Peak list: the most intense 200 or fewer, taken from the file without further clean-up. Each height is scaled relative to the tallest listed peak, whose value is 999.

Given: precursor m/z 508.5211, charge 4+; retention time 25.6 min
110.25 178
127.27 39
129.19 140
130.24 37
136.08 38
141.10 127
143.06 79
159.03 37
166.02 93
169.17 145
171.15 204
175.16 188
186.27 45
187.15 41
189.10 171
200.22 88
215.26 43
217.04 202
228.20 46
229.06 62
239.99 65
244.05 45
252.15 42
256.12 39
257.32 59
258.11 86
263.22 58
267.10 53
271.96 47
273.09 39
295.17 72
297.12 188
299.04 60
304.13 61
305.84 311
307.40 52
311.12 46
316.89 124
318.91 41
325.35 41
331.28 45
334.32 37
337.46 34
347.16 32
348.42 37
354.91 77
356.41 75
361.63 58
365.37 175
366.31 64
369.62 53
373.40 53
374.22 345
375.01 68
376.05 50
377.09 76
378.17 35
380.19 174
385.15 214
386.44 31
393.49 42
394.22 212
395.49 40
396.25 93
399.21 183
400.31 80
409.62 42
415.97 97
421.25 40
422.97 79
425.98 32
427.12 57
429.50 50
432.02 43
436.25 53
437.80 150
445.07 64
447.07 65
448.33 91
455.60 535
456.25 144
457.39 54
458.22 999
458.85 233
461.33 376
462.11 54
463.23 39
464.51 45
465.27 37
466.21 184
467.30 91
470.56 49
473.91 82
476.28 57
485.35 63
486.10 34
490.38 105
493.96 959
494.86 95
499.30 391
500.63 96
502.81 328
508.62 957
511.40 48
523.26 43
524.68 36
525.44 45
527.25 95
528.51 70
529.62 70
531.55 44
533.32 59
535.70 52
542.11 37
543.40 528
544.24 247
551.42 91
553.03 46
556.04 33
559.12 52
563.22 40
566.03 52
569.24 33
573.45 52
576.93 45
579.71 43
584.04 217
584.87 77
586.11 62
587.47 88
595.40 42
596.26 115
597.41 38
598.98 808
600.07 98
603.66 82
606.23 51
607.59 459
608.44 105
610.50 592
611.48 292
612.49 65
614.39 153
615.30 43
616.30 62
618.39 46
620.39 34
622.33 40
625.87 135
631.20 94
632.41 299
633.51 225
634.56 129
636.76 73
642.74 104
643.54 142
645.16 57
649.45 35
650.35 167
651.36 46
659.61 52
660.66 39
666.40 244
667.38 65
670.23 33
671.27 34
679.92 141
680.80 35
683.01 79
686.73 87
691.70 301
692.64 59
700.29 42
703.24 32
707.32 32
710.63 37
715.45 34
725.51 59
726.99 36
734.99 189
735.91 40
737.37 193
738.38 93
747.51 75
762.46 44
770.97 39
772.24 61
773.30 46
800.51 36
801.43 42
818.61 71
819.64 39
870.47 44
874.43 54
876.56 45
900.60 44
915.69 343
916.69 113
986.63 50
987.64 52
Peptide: TDSSTASPAQVAPAHPKPLR (confidence 0.99)
Modifications: none | Chemical formula: C87H143N27O29 | Monoisotopic mass: 2030.0545 Da | Mass error: +0.4 ppm | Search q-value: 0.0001 | Source protein: Chromosome partitioning protein ParA (BK022_08085, A0A1S1P237) | Location: 2-21 | Species: Methylorubrum extorquens | Measured neutral mass: 2030.055 Da | Residues whose order the peaks leave open: T1-D2, S4-A6, P8-Q10, P13-H15, P16-K17, P18-L19
Fragment annotation: 175.16 y(1), 385.15 y(3), 610.50 y(5), 305.84 y(5)++, 915.69 y(8), 986.63 y(9), 493.96 y(9)++, 543.40 y(10)++, 691.70 y(13)++, 461.33 y(13)+++, 734.99 y(14)++, 217.04 b(2), 304.13 b(3), 563.22 b(6), 650.35 b(7), 473.91 b(10)++, 632.41 b(7)-H2O, 189.10 a(2), 607.59 y(11)++ or b(13)++, 110.25 H immonium, 611.48 y(5) isotope, 651.36 b(7) isotope, 916.69 y(8) isotope

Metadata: Sample organism: Methylorubrum extorquens PA1. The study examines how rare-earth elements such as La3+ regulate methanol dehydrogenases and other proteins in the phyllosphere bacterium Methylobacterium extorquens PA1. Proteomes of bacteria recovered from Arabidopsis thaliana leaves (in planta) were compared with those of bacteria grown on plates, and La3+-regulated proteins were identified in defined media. Sample conditions: strain: PA1; material: bacterial cells. The peptides result from digestion with trypsin. The instrument was Orbitrap Fusion, and the fragmentation method was HCD. MS2 resolution: low (0.5 m/z tolerance).